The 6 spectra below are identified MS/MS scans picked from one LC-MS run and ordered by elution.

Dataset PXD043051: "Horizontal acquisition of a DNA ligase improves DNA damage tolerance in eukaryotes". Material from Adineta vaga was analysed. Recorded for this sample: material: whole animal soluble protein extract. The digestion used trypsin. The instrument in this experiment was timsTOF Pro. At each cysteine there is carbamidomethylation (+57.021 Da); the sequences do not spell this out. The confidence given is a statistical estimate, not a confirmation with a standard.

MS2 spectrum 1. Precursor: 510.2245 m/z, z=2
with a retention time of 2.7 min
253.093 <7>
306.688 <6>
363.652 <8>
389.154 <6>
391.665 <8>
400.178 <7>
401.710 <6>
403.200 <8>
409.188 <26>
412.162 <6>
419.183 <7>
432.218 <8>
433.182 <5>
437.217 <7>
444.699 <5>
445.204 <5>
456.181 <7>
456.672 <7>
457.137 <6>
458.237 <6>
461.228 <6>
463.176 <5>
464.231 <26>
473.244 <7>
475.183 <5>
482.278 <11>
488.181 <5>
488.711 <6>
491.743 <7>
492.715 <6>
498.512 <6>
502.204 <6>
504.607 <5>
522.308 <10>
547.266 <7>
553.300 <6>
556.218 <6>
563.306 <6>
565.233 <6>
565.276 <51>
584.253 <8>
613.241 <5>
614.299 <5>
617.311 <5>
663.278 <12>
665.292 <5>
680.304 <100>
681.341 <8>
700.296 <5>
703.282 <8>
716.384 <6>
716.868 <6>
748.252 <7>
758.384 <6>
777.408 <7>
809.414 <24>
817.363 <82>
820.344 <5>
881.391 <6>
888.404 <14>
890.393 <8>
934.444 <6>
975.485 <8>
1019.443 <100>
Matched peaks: 680.30: y6; 1019.44: precursor; 817.36: y7; 565.28: y5; 409.19: y7^2; 464.23: y4; 888.40: y8; 663.28: y6-NH3; 400.18: y7-H2O^2; 547.27: y5-H2O; 253.09: internal-HD; 556.22: b5; 445.20: y8^2 13C; 613.24: b6; 444.70: y8^2
Call: MAHDTGMTR
Match confidence: 99%
Formula: C39H66N14O14S2
Monoisotopic mass: 1018.4324 Da
Backbone bonds with an ion: 6 of 8

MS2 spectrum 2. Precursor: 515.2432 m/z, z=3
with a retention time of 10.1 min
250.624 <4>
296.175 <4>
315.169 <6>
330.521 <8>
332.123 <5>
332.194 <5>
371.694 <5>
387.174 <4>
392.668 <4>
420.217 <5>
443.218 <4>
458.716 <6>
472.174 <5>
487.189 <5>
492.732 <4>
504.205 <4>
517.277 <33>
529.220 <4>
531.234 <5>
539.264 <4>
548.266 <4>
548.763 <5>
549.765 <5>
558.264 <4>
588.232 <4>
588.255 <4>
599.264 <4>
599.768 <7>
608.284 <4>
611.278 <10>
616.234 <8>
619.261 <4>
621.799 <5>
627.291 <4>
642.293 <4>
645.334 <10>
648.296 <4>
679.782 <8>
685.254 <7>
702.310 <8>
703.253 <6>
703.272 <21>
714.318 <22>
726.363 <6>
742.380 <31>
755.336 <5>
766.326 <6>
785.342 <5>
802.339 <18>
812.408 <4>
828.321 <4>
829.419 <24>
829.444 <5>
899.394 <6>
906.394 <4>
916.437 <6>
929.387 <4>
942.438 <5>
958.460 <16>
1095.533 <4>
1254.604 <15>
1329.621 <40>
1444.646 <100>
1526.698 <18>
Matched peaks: 1444.65: y13; 1329.62: y12; 517.28: y5; 742.38: y7; 829.42: y8; 714.32: y13-NH3^2; 802.34: b7; 958.46: y9; 645.33: y6; 315.17: y3-NH3; 899.39: b8; 371.69: y7^2; 548.76: y10^2 13C; 621.80: y11^2; 332.19: y3; 539.26: y10-H2O^2; 250.62: y5-NH3^2; 548.27: y10^2; 1095.53: y10; 392.67: b7-H2O^2
Call: VDSFHESPQGQQGK
Match confidence: 99%
Formula: C65H98N20O24
Monoisotopic mass: 1542.7063 Da
Backbone bonds with an ion: 10 of 13

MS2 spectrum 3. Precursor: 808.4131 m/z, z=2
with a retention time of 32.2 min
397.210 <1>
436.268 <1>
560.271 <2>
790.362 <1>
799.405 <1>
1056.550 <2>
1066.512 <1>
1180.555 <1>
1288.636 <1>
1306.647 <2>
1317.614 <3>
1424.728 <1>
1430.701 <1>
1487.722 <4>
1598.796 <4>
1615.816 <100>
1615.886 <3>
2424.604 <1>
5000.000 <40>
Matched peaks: 1615.82: precursor; 1487.72: y12; 1317.61: y10; 1306.65: b11; 1056.55: b9; 560.27: y4; 1288.64: b11-H2O; 436.27: b4; 397.21: y3; 790.36: y6; 1430.70: y11; 1180.56: y9; 799.41: precursor-H2O^2; 1066.51: y8
Call: KGLHNYLTEYSYK
Match confidence: 90%
Formula: C75H110N18O22
Monoisotopic mass: 1614.8042 Da
Backbone bonds with an ion: 9 of 12

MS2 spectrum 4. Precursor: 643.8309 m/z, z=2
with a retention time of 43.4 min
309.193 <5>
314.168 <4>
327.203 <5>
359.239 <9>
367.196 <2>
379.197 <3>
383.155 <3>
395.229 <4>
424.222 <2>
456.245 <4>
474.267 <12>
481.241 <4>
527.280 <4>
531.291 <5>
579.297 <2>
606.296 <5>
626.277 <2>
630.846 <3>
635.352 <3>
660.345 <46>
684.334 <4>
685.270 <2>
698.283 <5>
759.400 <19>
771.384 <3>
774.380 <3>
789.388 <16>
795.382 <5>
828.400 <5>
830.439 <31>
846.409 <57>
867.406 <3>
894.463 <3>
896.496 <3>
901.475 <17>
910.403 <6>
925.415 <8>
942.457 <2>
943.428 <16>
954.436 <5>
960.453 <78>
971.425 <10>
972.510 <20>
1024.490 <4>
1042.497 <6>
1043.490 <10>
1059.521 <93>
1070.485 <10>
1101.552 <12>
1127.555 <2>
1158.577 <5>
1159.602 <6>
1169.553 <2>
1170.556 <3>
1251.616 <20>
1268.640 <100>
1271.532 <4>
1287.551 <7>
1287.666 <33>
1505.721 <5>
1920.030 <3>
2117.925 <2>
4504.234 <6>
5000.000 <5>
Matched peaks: 1059.52: y9; 960.45: y8; 846.41: y7; 660.35: y5; 943.43: y8-NH3; 789.39: y6; 474.27: y4; 359.24: y3; 910.40: b8-H2O; 1042.50: y9-NH3; 828.40: y7-H2O; 327.20: b3; 795.38: b7-H2O; 309.19: b3-H2O; 481.24: b5-NH3; 771.38: y6-H2O; 424.22: b4-NH3
Call: QVVNGEWDIAR
Match confidence: 99%
Formula: C56H87N17O18
Monoisotopic mass: 1285.6415 Da
Backbone bonds with an ion: 7 of 10

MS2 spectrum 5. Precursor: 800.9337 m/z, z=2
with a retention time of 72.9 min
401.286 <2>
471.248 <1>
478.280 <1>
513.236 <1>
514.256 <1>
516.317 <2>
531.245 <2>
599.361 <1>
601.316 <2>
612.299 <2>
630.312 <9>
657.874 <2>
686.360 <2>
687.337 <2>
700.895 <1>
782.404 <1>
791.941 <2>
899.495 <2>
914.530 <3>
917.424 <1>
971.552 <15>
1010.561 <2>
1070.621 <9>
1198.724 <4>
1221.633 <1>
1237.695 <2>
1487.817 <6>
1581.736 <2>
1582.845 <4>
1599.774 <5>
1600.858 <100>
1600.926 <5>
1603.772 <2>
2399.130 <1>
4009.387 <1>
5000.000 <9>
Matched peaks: 1600.86: precursor; 971.55: y9; 630.31: b6; 914.53: y8; 687.34: b7; 401.29: y3; 516.32: y4; 612.30: b6-H2O; 791.94: precursor-H2O^2; 782.40: b8-H2O
Call: ADSDKLGLGLDDIIR
Match confidence: 90%
Formula: C68H117N19O25
Monoisotopic mass: 1599.8468 Da
Backbone bonds with an ion: 4 of 14

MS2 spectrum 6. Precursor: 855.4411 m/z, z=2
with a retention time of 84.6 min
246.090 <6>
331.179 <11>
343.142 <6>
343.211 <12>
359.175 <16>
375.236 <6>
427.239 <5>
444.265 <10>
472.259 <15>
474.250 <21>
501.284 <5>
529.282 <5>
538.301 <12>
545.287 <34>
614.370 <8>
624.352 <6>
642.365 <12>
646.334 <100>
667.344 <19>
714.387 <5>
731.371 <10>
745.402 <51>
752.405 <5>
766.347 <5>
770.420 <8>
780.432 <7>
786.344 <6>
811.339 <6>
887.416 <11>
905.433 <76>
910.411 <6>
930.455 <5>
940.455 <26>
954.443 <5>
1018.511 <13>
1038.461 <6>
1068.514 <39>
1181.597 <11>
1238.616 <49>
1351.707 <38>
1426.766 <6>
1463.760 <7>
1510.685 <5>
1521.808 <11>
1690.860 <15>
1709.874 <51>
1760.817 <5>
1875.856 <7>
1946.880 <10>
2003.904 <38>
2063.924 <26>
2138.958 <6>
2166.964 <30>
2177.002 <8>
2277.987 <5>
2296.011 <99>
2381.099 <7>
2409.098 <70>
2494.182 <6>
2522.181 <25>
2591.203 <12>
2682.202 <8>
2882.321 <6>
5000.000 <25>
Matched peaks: 1709.87: precursor; 1238.62: y10; 1068.51: y8; 1351.71: y11; 940.46: y7; 667.34: y5; 359.18: b4; 472.26: b5; 642.37: b7; 538.30: y4; 331.18: a4; 1181.60: y9; 1521.81: y13; 444.27: a5; 614.37: a7; 770.42: b8; 780.43: y6; 375.24: y3; 624.35: b7-H2O; 246.09: b3; 501.28: a6; 930.46: b9; 752.41: b8-H2O; 529.28: b6
Call: GMGLLGLQCIEYLSR
Match confidence: 99%
Formula: C74H124N20O22S2
Monoisotopic mass: 1708.8640 Da
Backbone bonds with an ion: 11 of 14